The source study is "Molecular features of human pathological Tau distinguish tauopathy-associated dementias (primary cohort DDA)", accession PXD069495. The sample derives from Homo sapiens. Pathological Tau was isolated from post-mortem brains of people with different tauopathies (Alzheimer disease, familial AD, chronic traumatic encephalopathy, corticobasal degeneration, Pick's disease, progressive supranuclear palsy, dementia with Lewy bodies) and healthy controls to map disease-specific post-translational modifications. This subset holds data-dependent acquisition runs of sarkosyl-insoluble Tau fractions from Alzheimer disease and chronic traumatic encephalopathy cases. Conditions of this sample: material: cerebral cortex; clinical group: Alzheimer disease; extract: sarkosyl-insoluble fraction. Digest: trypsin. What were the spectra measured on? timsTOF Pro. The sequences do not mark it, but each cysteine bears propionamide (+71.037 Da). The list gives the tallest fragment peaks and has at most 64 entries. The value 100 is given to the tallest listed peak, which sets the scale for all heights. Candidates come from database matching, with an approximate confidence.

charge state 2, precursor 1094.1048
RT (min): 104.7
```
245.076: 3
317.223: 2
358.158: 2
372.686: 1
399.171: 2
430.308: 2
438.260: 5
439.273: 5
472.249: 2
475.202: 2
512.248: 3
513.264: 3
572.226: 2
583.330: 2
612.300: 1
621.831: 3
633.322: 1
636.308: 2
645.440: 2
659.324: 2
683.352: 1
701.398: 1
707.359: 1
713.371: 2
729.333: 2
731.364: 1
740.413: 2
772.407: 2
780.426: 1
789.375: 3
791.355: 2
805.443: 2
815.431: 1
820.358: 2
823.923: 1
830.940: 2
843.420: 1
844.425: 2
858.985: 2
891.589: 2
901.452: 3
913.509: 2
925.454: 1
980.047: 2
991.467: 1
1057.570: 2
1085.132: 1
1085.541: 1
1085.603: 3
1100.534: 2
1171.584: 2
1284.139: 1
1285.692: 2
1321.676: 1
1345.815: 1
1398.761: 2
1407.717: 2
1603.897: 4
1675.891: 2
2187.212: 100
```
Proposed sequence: IDELIEETVKEMITLLVAK
Match confidence: 0.90
Elemental formula: C98H171N21O32S; Theoretical neutral mass: 2186.2120 Da; Precursor mass error: -7.7 ppm; Backbone bonds with an ion: 9 of 18; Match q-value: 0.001; Species: Homo sapiens; Observed mass: 2186.195 Da; Order taken from the database: I1-D2, T8-I13, T14-L15, V17-K19
Marked peaks:
- 317.223: y3
- 358.158: b3
- 430.308: y4
- 713.371: b6
- 772.407: b13 2+
- 858.985: y15 2+
- 925.454: b8-H2O
- 980.047: y17 2+
- 1085.603: p-NH3 2+
- 1345.815: y12
- 1603.897: y14
- 2187.212: p